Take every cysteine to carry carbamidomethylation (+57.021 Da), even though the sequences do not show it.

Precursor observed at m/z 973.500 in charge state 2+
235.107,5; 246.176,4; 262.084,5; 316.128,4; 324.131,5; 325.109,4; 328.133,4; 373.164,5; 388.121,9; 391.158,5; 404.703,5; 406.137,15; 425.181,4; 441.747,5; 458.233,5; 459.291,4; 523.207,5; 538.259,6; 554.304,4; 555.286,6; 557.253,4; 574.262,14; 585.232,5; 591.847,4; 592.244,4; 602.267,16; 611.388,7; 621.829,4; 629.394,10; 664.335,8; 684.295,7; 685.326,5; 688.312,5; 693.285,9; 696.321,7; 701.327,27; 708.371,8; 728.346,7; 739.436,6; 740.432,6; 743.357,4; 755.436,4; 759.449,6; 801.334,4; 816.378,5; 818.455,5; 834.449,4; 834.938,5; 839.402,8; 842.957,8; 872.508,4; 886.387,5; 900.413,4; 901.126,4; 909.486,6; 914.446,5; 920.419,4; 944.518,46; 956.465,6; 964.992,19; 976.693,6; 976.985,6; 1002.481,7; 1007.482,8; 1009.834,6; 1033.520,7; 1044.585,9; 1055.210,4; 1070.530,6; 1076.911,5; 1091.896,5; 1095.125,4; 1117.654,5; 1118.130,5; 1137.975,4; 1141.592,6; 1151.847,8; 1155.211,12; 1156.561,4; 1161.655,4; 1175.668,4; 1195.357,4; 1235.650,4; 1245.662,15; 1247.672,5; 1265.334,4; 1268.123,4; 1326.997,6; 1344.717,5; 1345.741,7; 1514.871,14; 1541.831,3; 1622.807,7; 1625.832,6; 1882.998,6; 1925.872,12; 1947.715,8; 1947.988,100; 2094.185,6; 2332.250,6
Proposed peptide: M[Oxidation]NSGPVVAMVWEGLNVVK
Confidence: probable
PTMs: oxidation on M1 | Formula: C86H140N22O25S2 | Theoretical neutral mass: 1944.9801 Da | Matched intensity: 31% | Bond coverage: 7 of 17 | Observed mass: 1944.985 Da | Specificity: one end was not made by the enzyme
Fragment matches: y4 = 459.29, y6 +GL = 629.39, y8 +WE = 944.52, y11 +AMV = 1245.66, y12 +V = 1344.72, y16^2 = 842.96, b2 +M[Oxidation]N = 262.08, b4 +SG = 406.14, b6 +PV = 602.27, b7 +V = 701.33, b10 +AMV = 1002.48, y7-18 = 740.43, y16-17^2 = 834.45, b4-18 = 388.12, b6-64 = 538.26, b6-17 = 585.23, b7-17 = 684.30, b9-64 = 839.40, b9-17 = 886.39, a6 = 574.26, prec-17^2 = 964.99

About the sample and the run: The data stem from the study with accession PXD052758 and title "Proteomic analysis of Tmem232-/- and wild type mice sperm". The sample was obtained from Mus musculus. The sample: material: sperm from caudal epididymis; time: 8 weeks old; multiplexed genotypes: Tmem232 knockout and wild type. Proteins were cut into peptides with trypsin. Data were collected on timsTOF Pro. Note that fragments of known charge are reported as if singly charged.